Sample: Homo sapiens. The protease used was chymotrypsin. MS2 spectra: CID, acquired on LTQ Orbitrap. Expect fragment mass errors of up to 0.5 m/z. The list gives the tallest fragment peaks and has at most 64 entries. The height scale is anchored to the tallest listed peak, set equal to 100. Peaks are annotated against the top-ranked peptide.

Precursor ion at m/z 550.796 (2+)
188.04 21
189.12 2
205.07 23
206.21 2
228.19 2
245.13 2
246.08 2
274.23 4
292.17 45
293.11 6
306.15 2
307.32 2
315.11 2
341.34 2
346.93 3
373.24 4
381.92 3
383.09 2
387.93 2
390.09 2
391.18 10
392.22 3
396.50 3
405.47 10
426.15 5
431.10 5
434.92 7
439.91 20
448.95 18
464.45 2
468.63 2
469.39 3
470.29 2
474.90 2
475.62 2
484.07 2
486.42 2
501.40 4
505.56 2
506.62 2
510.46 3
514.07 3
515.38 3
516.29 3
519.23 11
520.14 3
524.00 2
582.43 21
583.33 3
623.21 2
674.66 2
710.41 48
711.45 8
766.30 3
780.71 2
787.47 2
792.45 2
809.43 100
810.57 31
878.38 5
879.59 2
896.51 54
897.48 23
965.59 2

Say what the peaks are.
188.04: y1-NH3
205.07: y1
292.17: y2
341.34: b3
373.24: y3-H2O
391.18: y3
392.22: y3 isotope
405.47: b7 2+
439.91: b8-H2O 2+
448.95: b8 2+
469.39: b4
519.23: y4
520.14: y4 isotope
582.43: b5
583.33: b5 isotope
710.41: b6
711.45: b6 isotope
792.45: b7-NH3
809.43: b7
810.57: b7 isotope
896.51: b8
897.48: b8 isotope

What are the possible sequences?
SPRQIQVSW
Confidence in the match: secure

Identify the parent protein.
Immunoglobulin heavy constant mu (IGHM, P01871), residues 140 to 148.

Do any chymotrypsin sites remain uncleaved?
No, none.